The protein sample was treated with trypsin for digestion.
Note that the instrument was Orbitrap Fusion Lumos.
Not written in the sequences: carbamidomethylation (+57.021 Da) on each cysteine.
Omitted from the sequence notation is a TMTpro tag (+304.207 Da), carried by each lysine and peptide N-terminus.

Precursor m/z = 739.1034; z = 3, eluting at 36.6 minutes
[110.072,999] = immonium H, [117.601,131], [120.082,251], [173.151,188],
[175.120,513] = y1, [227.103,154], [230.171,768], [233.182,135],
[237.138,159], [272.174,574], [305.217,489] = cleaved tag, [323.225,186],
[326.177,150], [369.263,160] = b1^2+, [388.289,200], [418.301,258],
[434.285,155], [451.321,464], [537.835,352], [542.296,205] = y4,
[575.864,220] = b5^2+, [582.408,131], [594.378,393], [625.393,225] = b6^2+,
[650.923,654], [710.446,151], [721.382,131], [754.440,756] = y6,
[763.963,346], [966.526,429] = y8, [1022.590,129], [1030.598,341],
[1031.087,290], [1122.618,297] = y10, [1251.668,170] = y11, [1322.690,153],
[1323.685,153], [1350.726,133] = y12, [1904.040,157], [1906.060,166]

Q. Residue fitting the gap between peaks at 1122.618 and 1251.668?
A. Between the peaks lies a gap of 129.050, matching glutamate (E), for which the residue mass is 129.043.

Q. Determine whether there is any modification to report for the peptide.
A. The answer is no.

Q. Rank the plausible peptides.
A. KQVEGVPDLVHVMR
Posterior probability: 0.99

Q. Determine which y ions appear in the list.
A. y1, y4, y6, y8, y10, y11 and y12.